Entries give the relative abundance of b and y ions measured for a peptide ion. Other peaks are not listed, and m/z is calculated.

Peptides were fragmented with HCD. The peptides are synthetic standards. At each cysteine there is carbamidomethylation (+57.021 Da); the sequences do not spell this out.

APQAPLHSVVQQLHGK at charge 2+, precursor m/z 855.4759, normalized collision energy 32
147.113:0.053 "y_1"
169.097:0.147 "b_2"
204.134:0.187 "y_2"
297.156:0.594 "b_3"
341.193:0.691 "y_3"
368.193:0.629 "b_4"
454.277:0.171 "y_4"
465.246:0.061 "b_5"
564.812:0.087 "b_11++"
566.815:0.245 "y_10++"
578.330:0.104 "b_6"
582.336:0.100 "y_5"
623.357:0.051 "y_11++"
628.841:0.181 "b_12++"
671.883:0.505 "y_12++"
685.383:0.054 "b_13++"
707.402:0.454 "y_13++"
710.394:0.189 "y_6"
715.389:0.204 "b_7"
753.912:0.212 "b_14++"
771.431:0.088 "y_14++"
782.423:0.101 "b_15++"
802.421:0.102 "b_8"
809.463:0.233 "y_7"
819.957:0.461 "y_15++"
901.489:0.116 "b_9"
908.531:0.173 "y_8"
995.563:0.484 "y_9"
1000.557:0.130 "b_10"
1128.616:0.138 "b_11"
1132.622:0.317 "y_10"
1245.706:0.115 "y_11"
1256.675:0.195 "b_12"
1342.759:1.000 "y_12"
1369.759:0.328 "b_13"
1413.796:0.224 "y_13"
1541.855:0.070 "y_14"

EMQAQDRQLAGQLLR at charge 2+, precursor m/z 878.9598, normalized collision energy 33
175.119:0.542 "y_1"
261.090:0.045 "b_2"
288.203:0.057 "y_2"
389.149:0.085 "b_3"
401.287:0.061 "y_3"
460.186:0.044 "b_4"
527.828:1.000 "y_9++"
585.341:0.043 "y_10++"
586.280:0.053 "b_10++"
586.367:0.152 "y_5"
657.404:0.219 "y_6"
735.362:0.034 "b_13++"
748.918:0.041 "y_13++"
770.488:0.093 "y_7"
814.438:0.382 "y_14++"
859.373:0.073 "b_7"
898.547:0.202 "y_8"
1100.515:0.079 "b_9"
1171.552:0.084 "b_10"
1228.574:0.051 "b_11"
1356.632:0.050 "b_12"
1469.717:0.073 "b_13"
1582.801:0.134 "b_14"

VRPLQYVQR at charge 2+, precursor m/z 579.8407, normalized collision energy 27
175.119:0.216 "y_1"
256.177:0.373 "b_2"
452.256:0.213 "y_7++"
530.307:0.048 "y_8++"
565.309:0.019 "y_4"
594.372:0.046 "b_5"
693.368:0.024 "y_5"
757.436:0.063 "b_6"
856.504:0.115 "b_7"
903.505:1.000 "y_7"
984.562:0.189 "b_8"

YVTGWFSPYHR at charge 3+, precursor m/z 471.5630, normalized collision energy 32
175.119:0.370 "y_1"
238.124:0.025 "y_3++"
263.139:0.207 "b_2"
286.651:0.212 "y_4++"
312.178:0.141 "y_2"
330.167:0.039 "y_5++"
403.701:0.029 "y_6++"
475.241:0.195 "y_3"
496.741:0.027 "y_7++"
525.251:0.054 "y_8++"
572.294:1.000 "y_4"
575.775:0.072 "y_9++"
607.287:0.041 "b_5"
625.309:0.086 "y_10++"
659.326:0.938 "y_5"
806.394:0.840 "y_6"
992.474:0.059 "y_7"
1049.495:0.092 "y_8"